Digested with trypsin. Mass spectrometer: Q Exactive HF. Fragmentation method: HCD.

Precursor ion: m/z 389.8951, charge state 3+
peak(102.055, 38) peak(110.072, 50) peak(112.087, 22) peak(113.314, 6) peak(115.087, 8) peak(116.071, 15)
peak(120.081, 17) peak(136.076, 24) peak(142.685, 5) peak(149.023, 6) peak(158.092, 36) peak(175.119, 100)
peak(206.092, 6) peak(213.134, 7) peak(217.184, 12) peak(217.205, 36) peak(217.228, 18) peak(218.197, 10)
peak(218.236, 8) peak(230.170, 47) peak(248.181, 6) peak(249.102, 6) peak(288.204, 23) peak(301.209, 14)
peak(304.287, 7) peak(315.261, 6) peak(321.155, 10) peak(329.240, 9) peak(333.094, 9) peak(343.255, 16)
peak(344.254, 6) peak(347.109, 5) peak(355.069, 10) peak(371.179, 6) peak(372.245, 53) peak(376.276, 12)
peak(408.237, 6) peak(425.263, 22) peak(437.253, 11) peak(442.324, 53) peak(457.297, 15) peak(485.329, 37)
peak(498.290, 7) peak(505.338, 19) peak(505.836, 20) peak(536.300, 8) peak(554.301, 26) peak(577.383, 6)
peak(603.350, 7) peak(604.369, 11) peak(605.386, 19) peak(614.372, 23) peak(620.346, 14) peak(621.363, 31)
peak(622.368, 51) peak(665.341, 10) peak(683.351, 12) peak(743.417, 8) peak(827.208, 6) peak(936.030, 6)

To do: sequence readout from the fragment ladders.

The precursor ion (m/z 389.8951, charge 3+) has a neutral mass of 1166.663 Da.

Start at 19.018 (water plus a proton) and follow the y series from the C-terminus:
y1 175.119: +156.101 = R
y2 288.204: +113.085 = L/I
y3 425.263: +137.059 = H
y4 554.301: +129.038 = E
y5 683.351: +129.050 = E
Taking the last y ion from MH+ leaves 484.32 = possibly R + V, after taking off the terminal +229.16 (order not shown)

The b series goes from the N-terminus, and its starting value is a proton (1.007):
b1 301.209: +300.202 = A with the terminal +229.16
b2 372.245: +71.036 = A
b3 485.329: +113.084 = L/I
b4 614.372: +129.043 = E
b5 743.417: +129.045 = E
Delta (MH+ - H2O - last b): 406.24 = unidentified residues

The peptide in the match is [TMT6plex]-AALEEHLR, at 1166.661 Da by calculation. The mass differences alone cannot distinguish L from I.

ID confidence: secure, 99%
Ion assignments: 102.055 = E immonium, 110.072 = H immonium, 112.087 = R-NH3 immonium, 158.092 = y1-NH3, 175.119 = y1, 213.134 = y3²⁺, 230.170 = intact tag, 288.204 = y2, 301.209 = b1, 344.254 = a2, 372.245 = b2, 408.237 = y3-NH3, 425.263 = y3, 485.329 = b3, 536.300 = y4-H2O, 554.301 = y4, 614.372 = b4, 665.341 = y5-H2O, 683.351 = y5, 743.417 = b5